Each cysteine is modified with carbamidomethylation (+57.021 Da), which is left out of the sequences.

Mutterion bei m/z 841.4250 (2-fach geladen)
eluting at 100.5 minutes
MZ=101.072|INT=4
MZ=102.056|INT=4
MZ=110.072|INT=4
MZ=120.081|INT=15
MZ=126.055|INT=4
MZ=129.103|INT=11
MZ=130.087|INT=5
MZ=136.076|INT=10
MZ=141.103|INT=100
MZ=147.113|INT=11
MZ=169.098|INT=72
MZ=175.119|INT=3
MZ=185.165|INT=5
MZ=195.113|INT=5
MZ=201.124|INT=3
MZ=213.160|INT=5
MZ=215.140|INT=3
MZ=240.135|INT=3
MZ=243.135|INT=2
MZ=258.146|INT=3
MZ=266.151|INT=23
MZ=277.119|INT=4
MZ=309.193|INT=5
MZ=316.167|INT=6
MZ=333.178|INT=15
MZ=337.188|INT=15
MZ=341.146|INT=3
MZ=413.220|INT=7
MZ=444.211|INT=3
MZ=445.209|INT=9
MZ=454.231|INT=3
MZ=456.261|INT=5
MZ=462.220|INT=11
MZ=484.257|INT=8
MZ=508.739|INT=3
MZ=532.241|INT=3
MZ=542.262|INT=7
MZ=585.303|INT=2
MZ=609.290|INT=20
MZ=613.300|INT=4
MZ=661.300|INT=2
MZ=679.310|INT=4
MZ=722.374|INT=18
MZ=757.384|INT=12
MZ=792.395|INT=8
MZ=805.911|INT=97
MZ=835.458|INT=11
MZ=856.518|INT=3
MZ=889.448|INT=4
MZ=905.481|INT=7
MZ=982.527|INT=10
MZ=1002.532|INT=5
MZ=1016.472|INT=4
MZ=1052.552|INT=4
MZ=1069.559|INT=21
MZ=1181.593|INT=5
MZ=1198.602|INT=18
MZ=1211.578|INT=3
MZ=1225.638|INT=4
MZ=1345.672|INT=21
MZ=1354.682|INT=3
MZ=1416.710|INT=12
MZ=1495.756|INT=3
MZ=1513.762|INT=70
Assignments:
m/z 147.113: y1+ +K
m/z 333.178: y3+ +GE
m/z 462.220: y4+ +E
m/z 609.290: y5+ +F
m/z 722.374: y6+ +L
m/z 835.458: y7+ +L
m/z 982.527: y8+ +F
m/z 1069.559: y9+ +S
m/z 1198.602: y10+ +E
m/z 1345.672: y11+ +F
m/z 1416.710: y12+ +A
m/z 1513.762: y13+ +P
m/z 757.384: y13++
m/z 805.911: y14++ +P
m/z 169.098: b2+ +AP
m/z 266.151: b3+ +P
m/z 337.188: b4+ +A
m/z 484.257: b5+ +F
m/z 613.300: b6+ +E
m/z 129.103: y1-H2O+
m/z 130.087: y1-NH3+
m/z 258.146: y2-H2O+
m/z 444.211: y4-H2O+
m/z 1495.756: y13-H2O+
m/z 141.103: a2+
m/z 309.193: a4+
m/z 456.261: a5+
m/z 585.303: a6+
m/z 195.113: int. PP
m/z 277.119: int. FE
m/z 316.167: int. PAF
m/z 413.220: int. PPAF
m/z 445.209: int. PAFE
m/z 532.241: int. PAFES
m/z 542.262: int. PPAFE
m/z 679.310: int. PAFESF
m/z 102.056: imm. E
m/z 120.081: imm. F
Sequence: APPAFESFLLFEGEK 99%
Mods: none
Precursor neutral mass: 1680.835 Da

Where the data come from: The sample comes from Homo sapiens. Experimental condition: material: bladder tissue; method: LC-MS/MS, Q Exactive HF. Fragmentation method: HCD.